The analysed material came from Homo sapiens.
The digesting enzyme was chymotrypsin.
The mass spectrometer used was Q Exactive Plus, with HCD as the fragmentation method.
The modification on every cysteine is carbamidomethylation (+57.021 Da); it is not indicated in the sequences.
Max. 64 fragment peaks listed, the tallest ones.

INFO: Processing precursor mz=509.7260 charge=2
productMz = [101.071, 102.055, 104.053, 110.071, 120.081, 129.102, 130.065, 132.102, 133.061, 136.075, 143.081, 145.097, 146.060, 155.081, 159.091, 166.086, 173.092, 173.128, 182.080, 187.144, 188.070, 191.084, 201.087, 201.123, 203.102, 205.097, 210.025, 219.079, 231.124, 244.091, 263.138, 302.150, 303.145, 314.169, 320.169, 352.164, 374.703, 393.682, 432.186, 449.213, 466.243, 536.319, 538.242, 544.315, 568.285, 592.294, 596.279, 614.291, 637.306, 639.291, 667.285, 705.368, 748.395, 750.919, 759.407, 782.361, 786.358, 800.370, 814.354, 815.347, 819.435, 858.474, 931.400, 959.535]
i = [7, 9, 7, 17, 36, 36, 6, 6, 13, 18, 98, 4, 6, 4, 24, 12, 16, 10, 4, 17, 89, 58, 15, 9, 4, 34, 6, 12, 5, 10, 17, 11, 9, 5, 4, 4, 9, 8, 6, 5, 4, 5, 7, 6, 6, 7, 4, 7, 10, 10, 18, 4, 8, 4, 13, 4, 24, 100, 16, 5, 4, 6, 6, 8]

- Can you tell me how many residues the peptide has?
  Residue count: 7.

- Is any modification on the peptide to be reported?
  No modification to report.

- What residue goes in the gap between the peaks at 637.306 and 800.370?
  The spacing comes out at 163.064. That corresponds to tyrosine (Y), residue mass 163.063.

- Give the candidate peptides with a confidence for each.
  #1 SMYREFW (99%)

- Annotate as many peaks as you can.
  205.097 [y1], 352.164 [y2], 637.306 [y4], 800.370 [y5], 219.079 [b2], 538.242 [b4], 667.285 [b5], 814.354 [b6], 782.361 [y5-H2O], 191.084 [a2], 639.291 [a5], 786.358 [a6], 449.213 [int YRE], 596.279 [int YREF], 102.055 [immonium E], 104.053 [immonium M], 120.081 [immonium F], 136.075 [immonium Y], 159.091 [immonium W]

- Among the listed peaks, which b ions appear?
  b2, b4, b5 and b6.

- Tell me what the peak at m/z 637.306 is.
  m/z: 637.306 | Ion: y4 | Description: the last 4 residues (REFW), charge 1+

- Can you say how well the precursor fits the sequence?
  Calculated m/z 509.7262 implies an error of -0.4 ppm.